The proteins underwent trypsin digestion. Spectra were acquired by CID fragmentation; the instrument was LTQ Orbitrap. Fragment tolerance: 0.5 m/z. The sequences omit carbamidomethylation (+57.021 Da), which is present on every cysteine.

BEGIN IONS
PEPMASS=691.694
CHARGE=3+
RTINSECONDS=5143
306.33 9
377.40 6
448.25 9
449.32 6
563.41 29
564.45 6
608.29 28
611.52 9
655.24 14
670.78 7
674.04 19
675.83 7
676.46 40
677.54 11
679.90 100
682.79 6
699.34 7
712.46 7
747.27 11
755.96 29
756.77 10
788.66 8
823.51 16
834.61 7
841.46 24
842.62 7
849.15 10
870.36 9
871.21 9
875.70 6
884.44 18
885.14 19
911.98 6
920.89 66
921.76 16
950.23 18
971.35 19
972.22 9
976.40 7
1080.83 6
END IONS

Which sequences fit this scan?
SPLLSTLEPATESAIDAAMR (secure, 99%)

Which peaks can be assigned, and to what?
ion	m/z
y2+	306.33
y3+	377.40
y4+	448.25
y5+	563.41
y6+	676.46
y8+	834.61
y15++	788.66
b7+	712.46
b8+	841.46
b14++	699.34
b15++	755.96
b17++	849.15
b18++	884.44
b19++	950.23
b12-H2O++	611.52
b18-H2O++	875.70
y7+ or b15-H2O++	747.27
b8-H2O+ or y16-NH3++	823.51
y5+ isotope	564.45
y6+ isotope	677.54
b8+ isotope	842.62

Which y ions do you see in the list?
y2, y3, y4, y5, y6, y8 and y15.

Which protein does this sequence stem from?
4-hydroxy-tetrahydrodipicolinate synthase (dapA, A0A4R0BMJ4, Rhizobium leguminosarum), residues 269 to 288.